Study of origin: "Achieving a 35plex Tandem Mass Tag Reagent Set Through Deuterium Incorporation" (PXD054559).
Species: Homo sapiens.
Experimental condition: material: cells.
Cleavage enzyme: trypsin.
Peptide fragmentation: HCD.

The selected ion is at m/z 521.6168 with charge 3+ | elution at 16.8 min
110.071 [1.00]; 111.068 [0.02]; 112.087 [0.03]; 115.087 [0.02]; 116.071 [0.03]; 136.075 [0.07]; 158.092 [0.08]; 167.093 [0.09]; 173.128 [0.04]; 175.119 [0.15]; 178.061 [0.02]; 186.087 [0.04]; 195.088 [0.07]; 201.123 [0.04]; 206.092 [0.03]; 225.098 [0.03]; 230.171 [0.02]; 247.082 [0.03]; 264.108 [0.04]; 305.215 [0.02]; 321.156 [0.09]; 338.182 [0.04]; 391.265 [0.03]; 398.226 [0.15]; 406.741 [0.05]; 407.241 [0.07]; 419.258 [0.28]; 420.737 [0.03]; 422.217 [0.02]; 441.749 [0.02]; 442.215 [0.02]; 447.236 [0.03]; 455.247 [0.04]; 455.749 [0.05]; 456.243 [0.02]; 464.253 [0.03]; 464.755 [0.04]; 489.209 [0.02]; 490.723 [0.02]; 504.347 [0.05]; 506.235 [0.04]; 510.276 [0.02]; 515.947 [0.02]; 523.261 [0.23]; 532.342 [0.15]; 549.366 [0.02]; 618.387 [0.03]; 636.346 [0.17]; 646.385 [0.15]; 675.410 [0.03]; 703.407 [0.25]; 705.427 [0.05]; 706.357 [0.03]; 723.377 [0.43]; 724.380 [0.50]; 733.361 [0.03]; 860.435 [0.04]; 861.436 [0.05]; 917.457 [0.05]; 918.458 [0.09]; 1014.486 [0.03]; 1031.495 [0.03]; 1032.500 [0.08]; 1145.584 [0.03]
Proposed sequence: [TMTpro]-NLNGHSIGQYR
Reliability: 99%
Formula: C61[13C]7H108N20[15N]2O20 | Theoretical neutral mass: 1561.8286 Da | Precursor error: -0.0 ppm | Share of listed intensity explained: 72% | Source protein: Methionine aminopeptidase 2 (METAP2, P50579) | Position in protein: 327-337
Ions assigned: y1 = 175.119; y2 = 338.182; y4 = 523.261; y5 = 636.346; y6 = 723.377; y7 = 860.435; y8 = 917.457; y9 = 1031.495; b1 = 419.258; b2 = 532.342; b3 = 646.385; b4 = 703.407; b5^2 = 420.737; b6^2 = 464.253; y1-NH3 = 158.092; y2-NH3 = 321.156; y4-NH3 = 506.235; y6-NH3 = 706.357; y9-NH3 = 1014.486; b6-H2O^2 = 455.247; a1 = 391.265; a2 = 504.347; a3 = 618.387; a4 = 675.410; precursor-NH3^3 = 515.947; int(GH-CO) = 167.093; int(SI-CO) = 173.128; int(GQ) = 186.087; int(GH) = 195.088; int(SI) = 201.123; int(HS) = 225.098; int(LNGH) = 422.217; imm H = 110.071; imm R-NH3 = 112.087; imm Y = 136.075; cleaved tag = 305.215